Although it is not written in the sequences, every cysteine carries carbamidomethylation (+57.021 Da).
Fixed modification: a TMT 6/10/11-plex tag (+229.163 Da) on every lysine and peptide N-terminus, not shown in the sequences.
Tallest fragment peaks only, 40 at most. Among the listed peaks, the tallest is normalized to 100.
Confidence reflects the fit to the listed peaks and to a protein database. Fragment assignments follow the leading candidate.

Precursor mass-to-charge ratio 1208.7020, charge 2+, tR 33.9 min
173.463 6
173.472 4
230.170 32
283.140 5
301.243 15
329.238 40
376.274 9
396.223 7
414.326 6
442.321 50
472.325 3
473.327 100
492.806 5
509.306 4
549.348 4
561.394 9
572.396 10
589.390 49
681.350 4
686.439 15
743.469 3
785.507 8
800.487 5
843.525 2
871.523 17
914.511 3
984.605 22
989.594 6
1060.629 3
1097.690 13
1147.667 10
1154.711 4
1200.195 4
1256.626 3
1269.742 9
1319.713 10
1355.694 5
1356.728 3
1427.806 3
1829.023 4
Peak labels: {"473.327": "y2", "442.321": "b2", "589.390": "b3", "329.238": "b1", "230.170": "cleaved tag", "984.605": "b8", "871.523": "b7", "686.439": "b4", "301.243": "a1", "1097.690": "b9", "1147.667": "y9", "572.396": "y3", "1319.713": "y11", "1269.742": "b11", "561.394": "a3", "376.274": "y1", "785.507": "y5", "396.223": "int PGGAL", "414.326": "a2", "989.594": "y7", "800.487": "b6", "283.140": "int PGGA", "509.306": "int PGGALI", "1200.195": "prec-NH3++", "1154.711": "b10", "743.469": "b5", "1427.806": "b13", "914.511": "y17++", "1060.629": "y8", "843.525": "a7"}
Putative IDs:
- VIFPGGALIGDSAGFVNVPK - high, 99%
Modifications: only the fixed ones | Error: -1.5 ppm | Explained intensity: 92% | Bonds covered: 17 of 19 | Protein: Electron transfer flavoprotein-ubiquinone oxidoreductase (CTHT_0042730, G0SAL7) | Protein positions: 405-424 | Precursor neutral mass: 2415.389 Da

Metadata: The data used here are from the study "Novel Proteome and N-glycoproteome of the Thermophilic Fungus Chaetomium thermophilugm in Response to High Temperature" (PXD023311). Sample species: Thermochaetoides thermophila. Recorded for this sample: strain: CGMCC 3.17990; material: mycelium; medium: CCM medium; time: 3 days growth; temperature: 30, 50 and 55 °C mixed in one TMT set; fraction: 6. Proteins were subjected to digestion with trypsin. Data were collected with HCD fragmentation on Q Exactive Plus.